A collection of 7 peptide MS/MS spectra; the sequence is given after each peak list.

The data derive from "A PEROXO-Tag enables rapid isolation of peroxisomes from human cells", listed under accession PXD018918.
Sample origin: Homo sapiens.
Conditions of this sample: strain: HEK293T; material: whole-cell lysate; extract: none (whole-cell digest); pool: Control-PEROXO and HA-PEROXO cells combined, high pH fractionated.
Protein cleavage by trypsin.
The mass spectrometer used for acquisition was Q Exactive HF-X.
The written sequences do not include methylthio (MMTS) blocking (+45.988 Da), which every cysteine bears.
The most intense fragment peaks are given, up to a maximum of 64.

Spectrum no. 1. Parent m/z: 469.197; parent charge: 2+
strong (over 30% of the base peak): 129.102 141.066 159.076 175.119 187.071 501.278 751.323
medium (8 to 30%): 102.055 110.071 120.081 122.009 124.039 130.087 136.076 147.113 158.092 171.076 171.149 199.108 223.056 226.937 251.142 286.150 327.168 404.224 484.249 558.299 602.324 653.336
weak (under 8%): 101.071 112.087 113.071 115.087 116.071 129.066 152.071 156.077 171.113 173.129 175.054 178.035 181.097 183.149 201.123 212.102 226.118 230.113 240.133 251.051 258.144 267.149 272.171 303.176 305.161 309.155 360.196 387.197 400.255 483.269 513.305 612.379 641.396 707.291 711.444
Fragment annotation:
y1	175.119
y2	303.176
y3	404.224
y4	501.278
y4++	251.142
y5	602.324
y6	751.323
b2	187.071
y1-NH3	158.092
y2-NH3	286.150
y3-NH3	387.197
y4-H2O	483.269
y4-NH3	484.249
a2	159.076
TP-CO internal	171.113
TP-H2O internal	181.097
TP internal	199.108
TQ-H2O internal	212.102
CT-CO internal	223.056
TQ internal	230.113
CT internal	251.051
PTQ-H2O internal	309.155
PTQ internal	327.168
immonium Q	101.071
immonium E	102.055
immonium R-NH3	112.087
First choice: GECTPTQR
Chance of being right: 99%
Modified residues: only the fixed ones
Protein match: Nuclear pore membrane glycoprotein 210 (NUP210, Q8TEM1)
Location: 1590-1597
Protein's organism: Homo sapiens

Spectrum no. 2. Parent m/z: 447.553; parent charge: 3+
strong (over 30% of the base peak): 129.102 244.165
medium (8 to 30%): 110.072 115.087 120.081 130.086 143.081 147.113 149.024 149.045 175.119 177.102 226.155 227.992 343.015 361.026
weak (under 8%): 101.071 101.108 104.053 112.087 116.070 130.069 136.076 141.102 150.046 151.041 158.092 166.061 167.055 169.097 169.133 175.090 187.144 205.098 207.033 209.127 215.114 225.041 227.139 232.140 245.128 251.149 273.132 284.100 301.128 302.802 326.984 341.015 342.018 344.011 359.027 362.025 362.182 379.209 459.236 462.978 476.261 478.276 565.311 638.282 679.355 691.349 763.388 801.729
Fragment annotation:
y1	175.119
y2	232.140
y3	379.209
y4	478.276
y5	565.311
y6	679.355
y1-NH3	158.092
y2-NH3	215.114
y3-NH3	362.182
immonium R-NH3	112.087
immonium F	120.081
First choice: CSVLAAANSVFGR
Chance of being right: 90%
Modified residues: only the fixed ones
Protein match: DNA replication licensing factor MCM5 (MCM5, P33992)
Location: 482-494
Protein's organism: Homo sapiens

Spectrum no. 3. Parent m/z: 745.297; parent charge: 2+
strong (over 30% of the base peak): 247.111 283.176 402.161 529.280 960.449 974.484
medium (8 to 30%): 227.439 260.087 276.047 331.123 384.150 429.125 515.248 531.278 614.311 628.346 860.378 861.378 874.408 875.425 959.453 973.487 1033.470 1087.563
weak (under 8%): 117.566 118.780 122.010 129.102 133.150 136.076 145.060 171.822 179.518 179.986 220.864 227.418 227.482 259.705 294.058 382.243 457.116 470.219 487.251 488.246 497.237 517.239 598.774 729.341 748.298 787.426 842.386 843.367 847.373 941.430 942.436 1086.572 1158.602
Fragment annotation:
y7	787.426
y9	1033.470
y9++	517.239
y10++	598.774
b2	145.060
b3	294.058
b4	457.116
y1-H2O	129.102
b3-H2O	276.047
a4	429.125
immonium Y	136.076
First choice: GSCYPCPETVDVK
Chance of being right: 90%
Modified residues: only the fixed ones
Protein match: NF-X1-type zinc finger protein NFXL1 (NFXL1, Q6ZNB6)
Location: 515-527
Protein's organism: Homo sapiens

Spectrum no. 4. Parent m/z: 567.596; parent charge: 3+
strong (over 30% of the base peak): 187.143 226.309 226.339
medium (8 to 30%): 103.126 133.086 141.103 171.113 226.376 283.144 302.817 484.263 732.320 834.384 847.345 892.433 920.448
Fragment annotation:
y4	484.263
y6	732.320
y7	847.345
b2	171.113
First choice: LGLDPTQEDCVATHR
Chance of being right: 90%
Modified residues: only the fixed ones
Protein match: Hexokinase-2 (HK2, P52789)
Location: 359-373
Protein's organism: Homo sapiens

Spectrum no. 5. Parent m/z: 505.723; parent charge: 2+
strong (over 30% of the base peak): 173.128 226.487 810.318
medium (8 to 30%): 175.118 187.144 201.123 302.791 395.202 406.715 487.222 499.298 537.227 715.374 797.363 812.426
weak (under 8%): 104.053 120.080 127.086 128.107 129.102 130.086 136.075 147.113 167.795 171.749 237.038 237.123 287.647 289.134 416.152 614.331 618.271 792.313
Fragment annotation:
y1	175.118
y4	537.227
y7	810.318
b2	201.123
y7-H2O	792.313
a2	173.128
First choice: SIGTDNVCR
Chance of being right: 90%
Modified residues: only the fixed ones
Protein match: Importin-11 (IPO11, Q9UI26)
Location: 255-263
Protein's organism: Homo sapiens

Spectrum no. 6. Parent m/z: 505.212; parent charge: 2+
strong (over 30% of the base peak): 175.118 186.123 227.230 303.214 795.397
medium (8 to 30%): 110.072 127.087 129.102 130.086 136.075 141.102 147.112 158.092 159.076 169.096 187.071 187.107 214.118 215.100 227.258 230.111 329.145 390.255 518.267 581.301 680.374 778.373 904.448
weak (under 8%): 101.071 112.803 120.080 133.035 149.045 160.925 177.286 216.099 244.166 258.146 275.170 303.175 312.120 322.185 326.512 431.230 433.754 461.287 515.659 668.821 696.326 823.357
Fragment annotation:
y1	175.118
y2	303.175
y3	431.230
y4	518.267
y7	823.357
b2	187.071
y1-NH3	158.092
a2	159.076
a3	216.099
immonium Q	101.071
First choice: DAGCVSQQR
Chance of being right: 99%
Modified residues: only the fixed ones
Protein match: 5-taurinomethyluridine-[tRNA] synthase subunit MTO1, mitochondrial (MTO1, Q9Y2Z2)
Location: 517-525
Protein's organism: Homo sapiens

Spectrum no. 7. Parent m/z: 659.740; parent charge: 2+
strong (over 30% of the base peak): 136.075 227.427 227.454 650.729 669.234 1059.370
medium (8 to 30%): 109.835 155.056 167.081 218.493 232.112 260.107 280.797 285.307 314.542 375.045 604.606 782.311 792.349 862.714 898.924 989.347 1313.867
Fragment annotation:
y5	669.234
y6	782.311
y9	1059.370
b2	260.107
a2	232.112
precursor-H2O++	650.729
First choice: QMAGCLEDCTR
Chance of being right: 90%
Modified residues: only the fixed ones
Protein match: DNA-directed RNA polymerase, mitochondrial (POLRMT, O00411)
Location: 170-180
Protein's organism: Homo sapiens